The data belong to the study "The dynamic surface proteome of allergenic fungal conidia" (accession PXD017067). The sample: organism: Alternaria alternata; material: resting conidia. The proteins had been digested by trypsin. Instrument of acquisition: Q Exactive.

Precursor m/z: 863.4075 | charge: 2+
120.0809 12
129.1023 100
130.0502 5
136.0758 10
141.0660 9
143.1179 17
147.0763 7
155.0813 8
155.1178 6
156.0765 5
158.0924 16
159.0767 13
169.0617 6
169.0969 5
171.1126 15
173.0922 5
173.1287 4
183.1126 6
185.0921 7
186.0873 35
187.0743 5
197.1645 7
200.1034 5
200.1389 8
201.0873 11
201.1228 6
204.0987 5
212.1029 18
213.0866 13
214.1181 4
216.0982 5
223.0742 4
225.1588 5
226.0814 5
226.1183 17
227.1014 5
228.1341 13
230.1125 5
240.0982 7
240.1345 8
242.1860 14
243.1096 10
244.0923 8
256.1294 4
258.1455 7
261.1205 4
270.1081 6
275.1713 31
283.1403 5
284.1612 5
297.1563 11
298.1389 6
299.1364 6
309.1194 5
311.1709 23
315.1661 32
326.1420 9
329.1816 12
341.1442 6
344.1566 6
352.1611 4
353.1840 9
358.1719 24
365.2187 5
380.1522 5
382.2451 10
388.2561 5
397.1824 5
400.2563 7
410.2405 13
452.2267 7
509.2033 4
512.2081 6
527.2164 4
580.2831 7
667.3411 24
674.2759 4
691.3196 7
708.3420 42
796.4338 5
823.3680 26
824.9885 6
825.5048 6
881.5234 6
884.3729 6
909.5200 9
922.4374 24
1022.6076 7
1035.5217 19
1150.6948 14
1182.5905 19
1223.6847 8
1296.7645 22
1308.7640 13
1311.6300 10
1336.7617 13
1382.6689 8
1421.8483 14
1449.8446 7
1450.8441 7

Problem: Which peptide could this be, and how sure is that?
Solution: NAGTAEFLVDQQNRY, probability 0.90

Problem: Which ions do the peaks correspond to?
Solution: imm. F (120.08), imm. Y (136.08), a2 (158.09), b2-NH3 (169.06), b2 (186.09), int AGT-H2O (212.10), b3-NH3 (226.08), int AGT (230.11), b3 (243.11), b4-H2O (326.14), b4 (344.16), b5-H2O (397.18), y3 (452.23), y4 (580.28), b7-NH3 (674.28), y5-NH3 (691.32), y5 (708.34), y6 (823.37), y7 (922.44), y8 (1035.52), y9 (1182.59), y10 (1311.63), y11 (1382.67)

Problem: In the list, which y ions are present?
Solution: y3, y4, y5, y6, y7, y8, y9, y10 and y11.

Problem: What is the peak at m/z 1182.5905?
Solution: m/z 1182.5905, ion y9, the last 9 residues (FLVDQQNRY), charge 1+.

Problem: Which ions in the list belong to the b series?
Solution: b2, b3 and b4.

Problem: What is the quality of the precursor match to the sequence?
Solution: Expected m/z 863.4132; deviation -6.6 ppm.